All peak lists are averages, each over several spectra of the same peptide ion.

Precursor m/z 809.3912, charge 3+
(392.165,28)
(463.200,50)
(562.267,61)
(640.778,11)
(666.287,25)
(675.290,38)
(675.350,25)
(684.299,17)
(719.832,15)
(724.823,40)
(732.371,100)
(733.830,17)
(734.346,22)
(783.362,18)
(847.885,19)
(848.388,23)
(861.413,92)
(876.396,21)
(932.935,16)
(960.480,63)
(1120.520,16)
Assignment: SVGC(+57.02)YLTHAGFSSVVEGLVAGC(+57.02)R 90%
Calculated monoisotopic mass: 2425.1519 Da
Share of listed intensity explained: 91%
Cleavages seen: 10 of 22
Ion assignments:
- 392.165: y3
- 463.200: y4
- 562.267: y5
- 640.778: b12++
- 675.290: b13-H2O++
- 675.350: y6
- 684.299: b13++
- 724.823: b14-H2O++
- 732.371: y7
- 733.830: b14++
- 783.362: b15++
- 847.885: b16++
- 848.388: b16++ iso1
- 861.413: y8
- 876.396: b17++
- 932.935: b18++
- 960.480: y9
- 1120.520: y21++

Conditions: Organism of origin: Zea mays. Dissociation method: CID.